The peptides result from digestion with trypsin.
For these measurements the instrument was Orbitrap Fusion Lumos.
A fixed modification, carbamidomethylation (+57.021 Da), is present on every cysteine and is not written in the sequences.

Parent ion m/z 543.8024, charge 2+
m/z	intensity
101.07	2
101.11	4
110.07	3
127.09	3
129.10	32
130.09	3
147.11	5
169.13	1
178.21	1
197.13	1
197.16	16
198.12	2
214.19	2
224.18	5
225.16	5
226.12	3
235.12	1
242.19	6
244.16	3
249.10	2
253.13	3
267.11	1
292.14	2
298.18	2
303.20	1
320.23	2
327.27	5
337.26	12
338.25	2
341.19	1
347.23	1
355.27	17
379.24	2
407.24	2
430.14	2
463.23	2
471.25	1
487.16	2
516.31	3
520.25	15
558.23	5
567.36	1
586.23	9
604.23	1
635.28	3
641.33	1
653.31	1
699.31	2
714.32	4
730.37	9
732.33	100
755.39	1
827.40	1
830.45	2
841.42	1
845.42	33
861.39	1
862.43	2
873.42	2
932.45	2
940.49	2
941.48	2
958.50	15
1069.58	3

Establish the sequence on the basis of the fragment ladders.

With m/z 543.8024 and charge 2+, the precursor has a neutral mass of 1085.590 Da.

Take water plus a proton (19.018) as the start and read the y series from the C-terminus:
y1 147.11: +128.09 = K
y ion 303.20: +156.09 = possibly R, or G + V
y ion 520.25: +217.05 = possibly C(+57.02) + G
y ion 635.28: +115.03 = D
y ion 732.33: +97.05 = P
y ion 845.42: +113.09 = L/I
Last y -> MH+ (whole peptide): 241.18 = possibly K + L/I

b ions read from the N-terminal end; the starting point is a proton (1.007):
b2 242.19: +241.18 = possibly K + L/I
b3 355.27: +113.08 = L/I
b ion 841.42: +486.15 = a stretch that the mass alone does not identify
b ion 940.49: +99.07 = V
Last b ion to MH+ minus water: 128.10 = K

Joining the ladders at b 841.42 and y 303.20: 57.02 = G

From these steps alone: <241.18>LPD<217.05>GVK. L is written for L/I.

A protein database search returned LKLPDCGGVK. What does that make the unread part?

- LK: calculated 241.179, observed 241.18
- C[Carbamidomethyl]G: calculated 217.052, observed 217.05
Peptide mass: 1085.590 Da (calculated).

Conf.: 99%
Annotation: immonium K at 101.11; y1-H2O at 129.10; y1-NH3 at 130.09; y1 at 147.11; a2 at 214.19; b2-H2O at 224.18; b2-NH3 at 225.16; b2 at 242.19; y3 at 303.20; a3 at 327.27; b3-H2O at 337.26; b3 at 355.27; PDCG internal at 430.14; PDCGG internal at 487.16; y5 at 520.25; PDCGGV internal at 586.23; y6 at 635.28; y7-H2O at 714.32; y7 at 732.33; y8-H2O at 827.40; b8 at 841.42; y8 at 845.42; b9 at 940.49